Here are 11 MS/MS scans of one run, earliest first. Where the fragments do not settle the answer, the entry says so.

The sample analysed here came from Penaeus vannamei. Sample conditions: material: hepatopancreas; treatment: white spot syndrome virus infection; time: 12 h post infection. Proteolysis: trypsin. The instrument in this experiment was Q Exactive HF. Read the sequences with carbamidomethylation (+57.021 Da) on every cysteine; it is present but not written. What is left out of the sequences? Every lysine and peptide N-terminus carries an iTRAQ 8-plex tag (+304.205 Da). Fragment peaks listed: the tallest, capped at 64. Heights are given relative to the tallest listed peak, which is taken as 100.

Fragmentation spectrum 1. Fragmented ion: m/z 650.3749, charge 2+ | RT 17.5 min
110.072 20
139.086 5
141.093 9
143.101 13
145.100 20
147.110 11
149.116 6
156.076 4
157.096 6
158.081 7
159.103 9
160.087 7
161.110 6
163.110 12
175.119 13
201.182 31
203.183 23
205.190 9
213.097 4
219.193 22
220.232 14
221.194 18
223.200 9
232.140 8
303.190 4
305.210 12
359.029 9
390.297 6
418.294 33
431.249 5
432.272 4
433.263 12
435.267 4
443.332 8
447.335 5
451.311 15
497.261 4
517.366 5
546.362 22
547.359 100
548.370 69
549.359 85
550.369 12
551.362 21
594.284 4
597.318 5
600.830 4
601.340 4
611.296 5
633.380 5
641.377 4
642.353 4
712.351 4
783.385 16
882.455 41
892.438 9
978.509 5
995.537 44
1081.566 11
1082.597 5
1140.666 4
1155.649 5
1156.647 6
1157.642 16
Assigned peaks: y1+ +R at 175.119 | y2+ +G at 232.140 | y4+ +QH at 497.261 | y5+ +N at 611.296 | y6+ +T at 712.351 | y7+ +A at 783.385 | y8+ +V at 882.455 | b1+ +I at 418.294 | b2+ +V at 517.366 | a1+ at 390.297 | precursor-H2O++ at 641.377 | Imm-H at 110.072 | tag ion at 305.210
Ranked matches: {"IVATNQHGR": "99%"}
Formula: C48[13C]7H94N19[15N]O16 | Bonds covered: 7 of 8 | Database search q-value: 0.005

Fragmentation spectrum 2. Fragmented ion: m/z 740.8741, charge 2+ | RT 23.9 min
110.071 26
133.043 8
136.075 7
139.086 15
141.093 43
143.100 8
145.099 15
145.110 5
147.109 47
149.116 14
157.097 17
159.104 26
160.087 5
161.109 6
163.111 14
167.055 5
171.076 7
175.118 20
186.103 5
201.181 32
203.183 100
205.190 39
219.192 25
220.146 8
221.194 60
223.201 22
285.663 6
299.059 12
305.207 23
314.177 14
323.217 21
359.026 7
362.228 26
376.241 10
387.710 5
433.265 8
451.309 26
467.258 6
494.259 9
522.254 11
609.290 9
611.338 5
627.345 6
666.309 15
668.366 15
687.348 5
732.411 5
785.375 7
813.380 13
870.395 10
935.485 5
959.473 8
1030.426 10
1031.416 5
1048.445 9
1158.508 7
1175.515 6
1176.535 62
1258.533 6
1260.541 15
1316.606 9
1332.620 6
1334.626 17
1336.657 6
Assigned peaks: y1+ +K at 451.309 | y2+ +C at 611.338 | y3+ +G at 668.366 | y6+ +SGF at 959.473 | b1+ +G at 362.228 | b2+ +C at 522.254 | b3+ +S at 609.290 | b4+ +G at 666.309 | b5+ +F at 813.380 | b6+ +G at 870.395 | b7+ +C at 1030.426 | a2+ at 494.259 | a5+ at 785.375 | Imm-C(cam) at 133.043 | tag ion at 305.207
Ranked matches: {"GCSGFGCK": "90%"}
Formula: C48[13C]14H101N17[15N]2O18S2 | Bonds covered: 7 of 7 | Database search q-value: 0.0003

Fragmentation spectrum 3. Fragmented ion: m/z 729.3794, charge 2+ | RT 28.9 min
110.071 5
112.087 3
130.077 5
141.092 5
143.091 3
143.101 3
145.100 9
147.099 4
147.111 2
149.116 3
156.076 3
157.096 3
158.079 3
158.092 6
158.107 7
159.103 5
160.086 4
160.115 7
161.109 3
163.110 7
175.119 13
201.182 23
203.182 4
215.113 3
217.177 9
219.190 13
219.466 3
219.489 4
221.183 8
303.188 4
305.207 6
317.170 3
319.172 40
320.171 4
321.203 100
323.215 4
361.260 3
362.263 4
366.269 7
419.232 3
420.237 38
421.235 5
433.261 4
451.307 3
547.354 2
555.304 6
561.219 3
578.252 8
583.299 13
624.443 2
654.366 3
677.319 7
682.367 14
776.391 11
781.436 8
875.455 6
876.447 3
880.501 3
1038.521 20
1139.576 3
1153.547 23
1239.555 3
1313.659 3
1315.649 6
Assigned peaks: y1+ +R at 175.119 | y3+ +SG at 319.172 | y6+ +GSD at 578.252 | y7+ +V at 677.319 | y8+ +V at 776.391 | y9+ +V at 875.455 | y10+ +Y at 1038.521 | b1+ +D at 420.237 | b2+ +Y at 583.299 | b3+ +V at 682.367 | b4+ +V at 781.436 | b5+ +V at 880.501 | b8+ +GSD at 1139.576 | y1-NH3+ at 158.092 | y2-NH3+ at 215.113 | y6-NH3+ at 561.219 | a2+ at 555.304 | a3+ at 654.366 | Imm-R-NH3 at 112.087
Ranked matches: {"DYVVVGSDSGR": "99%"}
Formula: C55[13C]7H100N17[15N]O22 | Bonds covered: 7 of 10 | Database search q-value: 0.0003

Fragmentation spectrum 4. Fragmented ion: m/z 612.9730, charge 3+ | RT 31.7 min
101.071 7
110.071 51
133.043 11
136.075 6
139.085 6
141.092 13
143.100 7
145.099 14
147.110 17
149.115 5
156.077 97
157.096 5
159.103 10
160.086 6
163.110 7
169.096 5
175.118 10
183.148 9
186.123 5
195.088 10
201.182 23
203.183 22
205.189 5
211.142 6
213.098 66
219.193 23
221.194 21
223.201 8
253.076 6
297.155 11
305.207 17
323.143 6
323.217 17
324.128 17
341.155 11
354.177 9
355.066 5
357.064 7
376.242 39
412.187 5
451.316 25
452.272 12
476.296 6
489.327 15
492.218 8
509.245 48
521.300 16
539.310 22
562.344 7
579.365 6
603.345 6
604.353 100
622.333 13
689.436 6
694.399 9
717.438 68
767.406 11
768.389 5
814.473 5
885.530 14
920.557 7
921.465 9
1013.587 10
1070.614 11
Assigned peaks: y1+ +K at 451.316 | y3+ +DQ at 694.399 | b2+ +FS at 539.310 | b4+ +PM at 767.406 | y2-NH3+ at 562.344 | b2-H2O+ at 521.300 | Imm-Q at 101.071 | Imm-C(cam) at 133.043
Ranked matches: {"FSPMCSEDQK": "90%"}
Formula: C64[13C]14H125N19[15N]2O25S2 | Bonds covered: 4 of 9 | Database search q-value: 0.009

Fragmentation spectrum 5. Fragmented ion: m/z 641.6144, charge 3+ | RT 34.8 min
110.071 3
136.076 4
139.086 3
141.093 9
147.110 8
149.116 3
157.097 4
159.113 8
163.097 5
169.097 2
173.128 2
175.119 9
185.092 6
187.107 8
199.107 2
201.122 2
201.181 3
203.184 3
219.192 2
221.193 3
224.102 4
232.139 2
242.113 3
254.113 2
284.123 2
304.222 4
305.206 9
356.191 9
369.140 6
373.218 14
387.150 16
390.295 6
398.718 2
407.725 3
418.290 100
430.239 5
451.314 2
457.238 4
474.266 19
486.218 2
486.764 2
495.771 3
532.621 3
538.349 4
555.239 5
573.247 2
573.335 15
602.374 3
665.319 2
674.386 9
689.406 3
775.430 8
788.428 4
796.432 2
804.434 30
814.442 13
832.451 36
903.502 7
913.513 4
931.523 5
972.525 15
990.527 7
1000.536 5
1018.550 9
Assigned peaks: y1+ +R at 175.119 | y2+ +G at 232.139 | b3+ +CAE at 665.319 | Imm-Y at 136.076
Ranked matches: {"CAEYTACEWTDGR": "90%"}
Formula: C73[13C]7H119N22[15N]O28S2 | Bonds covered: 3 of 12 | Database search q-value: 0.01

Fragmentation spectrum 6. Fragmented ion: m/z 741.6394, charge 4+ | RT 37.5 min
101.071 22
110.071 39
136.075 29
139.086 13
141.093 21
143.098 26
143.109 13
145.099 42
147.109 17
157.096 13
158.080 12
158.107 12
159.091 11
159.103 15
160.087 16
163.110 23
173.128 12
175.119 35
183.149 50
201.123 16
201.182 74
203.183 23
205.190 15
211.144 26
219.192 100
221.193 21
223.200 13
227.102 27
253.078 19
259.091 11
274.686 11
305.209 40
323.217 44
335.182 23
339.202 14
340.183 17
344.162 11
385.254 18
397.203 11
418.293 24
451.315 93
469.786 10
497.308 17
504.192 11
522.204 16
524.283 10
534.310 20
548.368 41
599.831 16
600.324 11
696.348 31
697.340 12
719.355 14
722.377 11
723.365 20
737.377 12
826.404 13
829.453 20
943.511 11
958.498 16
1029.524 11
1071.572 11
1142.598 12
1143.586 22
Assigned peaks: y1+ +K at 451.315 | y2+ +P at 548.368 | y2++ at 274.686 | y15++ at 1029.524 | b3+ +EFD at 696.348 | precursor-NH3++++ at 737.377 | Imm-Q at 101.071 | tag ion at 305.209
Ranked matches: {"EFDPLQASEQQQPTQQQQPK": "60%"}

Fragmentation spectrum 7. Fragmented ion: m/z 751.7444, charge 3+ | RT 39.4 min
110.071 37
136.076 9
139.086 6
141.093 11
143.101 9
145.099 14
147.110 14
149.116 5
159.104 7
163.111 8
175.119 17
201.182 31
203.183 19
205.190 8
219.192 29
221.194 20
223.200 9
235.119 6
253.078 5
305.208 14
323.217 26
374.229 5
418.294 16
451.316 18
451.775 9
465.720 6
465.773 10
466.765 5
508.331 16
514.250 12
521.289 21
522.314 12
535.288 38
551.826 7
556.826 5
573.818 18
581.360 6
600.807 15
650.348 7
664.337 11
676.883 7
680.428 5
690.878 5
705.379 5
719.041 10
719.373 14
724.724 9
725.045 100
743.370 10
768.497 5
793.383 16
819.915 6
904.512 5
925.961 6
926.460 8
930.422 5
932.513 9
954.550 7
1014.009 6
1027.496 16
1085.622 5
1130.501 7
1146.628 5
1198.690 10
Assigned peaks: y1+ +K at 451.316 | y2+ +G at 508.331 | y4+ +FI at 768.497 | y6+ +GE at 954.550 | b3+ +RED at 705.379 | b5+ +NL at 932.513 | b5++ at 466.765 | b6++ +H at 535.288 | b7++ +M at 600.807 | b8++ +V at 650.348 | b10++ +GE at 743.370 | a5+ at 904.512 | Imm-H at 110.071
Ranked matches: {"REDNLHMVGEFIGK": "99%"}
Formula: C85[13C]14H161N27[15N]2O28S | Bonds covered: 8 of 13 | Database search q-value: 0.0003

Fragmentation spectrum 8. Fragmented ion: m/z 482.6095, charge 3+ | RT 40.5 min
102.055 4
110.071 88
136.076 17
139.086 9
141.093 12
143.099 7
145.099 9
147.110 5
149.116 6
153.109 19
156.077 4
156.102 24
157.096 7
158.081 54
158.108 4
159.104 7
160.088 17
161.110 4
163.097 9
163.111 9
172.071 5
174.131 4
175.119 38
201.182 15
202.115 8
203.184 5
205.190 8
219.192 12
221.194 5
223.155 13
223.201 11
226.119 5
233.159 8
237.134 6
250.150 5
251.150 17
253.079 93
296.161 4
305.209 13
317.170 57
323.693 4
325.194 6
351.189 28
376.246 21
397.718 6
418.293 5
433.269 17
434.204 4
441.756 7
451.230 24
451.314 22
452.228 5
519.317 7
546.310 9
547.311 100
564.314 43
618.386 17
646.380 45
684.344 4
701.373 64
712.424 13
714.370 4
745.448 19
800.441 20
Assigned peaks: y1+ +R at 175.119 | y3+ +FE at 451.230 | y3++ at 226.119 | y4+ +L at 564.314 | y5+ +H at 701.373 | y5++ at 351.189 | y6+ +V at 800.441 | b1+ +A at 376.246 | b2+ +G at 433.269 | b3+ +N at 547.311 | b4+ +V at 646.380 | b5+ +V at 745.448 | b6++ +H at 441.756 | y3-NH3+ at 434.204 | y4-H2O+ at 546.310 | y5-NH3+ at 684.344 | a3+ at 519.317 | a4+ at 618.386 | internal GN at 172.071 | internal HL-CO at 223.155 | internal VH at 237.134 | internal HL at 251.150 | Imm-E at 102.055 | Imm-H at 110.071 | tag ion at 305.209
Ranked matches: {"AGNVVHLFER": "99%"}
Formula: C58[13C]7H104N19[15N]O17 | Bonds covered: 8 of 9 | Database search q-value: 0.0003

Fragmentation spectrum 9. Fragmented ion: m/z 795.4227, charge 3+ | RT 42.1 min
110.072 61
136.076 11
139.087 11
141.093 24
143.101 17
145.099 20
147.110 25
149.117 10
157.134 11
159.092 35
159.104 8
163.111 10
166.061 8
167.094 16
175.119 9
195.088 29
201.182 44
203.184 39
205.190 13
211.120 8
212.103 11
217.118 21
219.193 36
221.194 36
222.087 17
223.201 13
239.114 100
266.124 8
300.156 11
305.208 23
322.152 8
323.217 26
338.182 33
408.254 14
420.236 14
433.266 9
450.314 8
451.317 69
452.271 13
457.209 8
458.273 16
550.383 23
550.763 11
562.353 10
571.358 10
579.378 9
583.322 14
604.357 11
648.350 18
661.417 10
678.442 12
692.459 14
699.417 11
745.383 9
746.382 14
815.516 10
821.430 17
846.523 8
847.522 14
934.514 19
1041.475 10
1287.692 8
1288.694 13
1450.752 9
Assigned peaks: y1+ +R at 175.119 | y4+ +PVS at 458.273 | y5+ +L at 571.358 | y6+ +Q at 699.417 | y13+ at 1450.752 | b1+ +Q at 433.266 | b5+ at 821.430 | b6+ +L at 934.514 | Imm-H at 110.072
Ranked matches: {"QTESALPMLDASHQLPVSR": "90%"}
Formula: C95[13C]7H170N29[15N]O33S | Bonds covered: 7 of 18 | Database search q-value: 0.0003

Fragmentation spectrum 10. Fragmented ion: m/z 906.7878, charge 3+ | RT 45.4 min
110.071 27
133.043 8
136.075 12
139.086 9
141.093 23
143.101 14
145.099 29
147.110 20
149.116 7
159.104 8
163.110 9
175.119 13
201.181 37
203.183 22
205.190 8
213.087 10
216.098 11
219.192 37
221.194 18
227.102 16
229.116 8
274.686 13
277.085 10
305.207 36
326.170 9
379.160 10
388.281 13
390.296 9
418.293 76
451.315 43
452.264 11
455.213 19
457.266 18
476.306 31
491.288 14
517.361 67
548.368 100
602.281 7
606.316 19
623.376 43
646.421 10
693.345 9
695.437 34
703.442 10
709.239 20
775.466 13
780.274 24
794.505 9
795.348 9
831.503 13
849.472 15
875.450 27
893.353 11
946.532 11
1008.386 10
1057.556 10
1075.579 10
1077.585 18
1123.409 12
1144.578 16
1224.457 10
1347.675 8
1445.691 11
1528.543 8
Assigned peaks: y1+ +K at 451.315 | y2+ +P at 548.368 | y2++ at 274.686 | y3+ +F at 695.437 | y4+ +V at 794.505 | b1+ +L at 418.293 | b2+ +V at 517.361 | b3+ +W at 703.442 | b4+ +Q at 831.503 | b5+ +D at 946.532 | b6+ +E at 1075.579 | b9+ +SGQ at 1347.675 | b6-H2O+ at 1057.556 | b7-H2O+ at 1144.578 | a1+ at 390.296
Ranked matches: {"LVWQDESGQEGDM[Oxidation]EVFPK": "99%"}
Formula: C106[13C]14H184N28[15N]2O39S | Bonds covered: 11 of 17 | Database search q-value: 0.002

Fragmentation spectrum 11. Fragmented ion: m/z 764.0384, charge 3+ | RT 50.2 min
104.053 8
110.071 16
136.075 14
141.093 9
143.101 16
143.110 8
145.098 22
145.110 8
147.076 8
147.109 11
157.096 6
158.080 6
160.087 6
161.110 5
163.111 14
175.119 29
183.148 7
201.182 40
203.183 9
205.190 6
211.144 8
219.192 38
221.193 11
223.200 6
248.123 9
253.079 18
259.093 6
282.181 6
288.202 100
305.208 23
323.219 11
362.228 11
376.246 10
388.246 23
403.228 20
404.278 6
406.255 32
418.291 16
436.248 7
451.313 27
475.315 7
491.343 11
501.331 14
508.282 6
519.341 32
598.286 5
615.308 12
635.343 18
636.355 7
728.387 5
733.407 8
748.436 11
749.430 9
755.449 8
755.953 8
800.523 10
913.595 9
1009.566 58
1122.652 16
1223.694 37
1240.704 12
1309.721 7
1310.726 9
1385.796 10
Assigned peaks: y1+ +R at 175.119 | y4+ +SVF at 508.282 | y5+ +Q at 636.355 | y6+ +I at 749.430 | b1+ +A at 376.246 | b3+ +MQ at 635.343 | b4+ +I at 748.436 | Imm-M at 104.053
Ranked matches: {"AMQIM[Oxidation]GMNNDDIQSVFR": "55%", "AMQIMGM[Oxidation]NNDDIQSVFR": "30%"}
Looks chimeric with: TLPALLPDDLR (2+, m/z 764.46): y2+ at 288.202 | y3+ at 403.228 | b2+ at 519.341 | y5+ at 615.308 | y6+ at 728.387 | b6+ at 913.595 | y9+ at 1009.566 | y10+ at 1122.652 | b9+ at 1240.704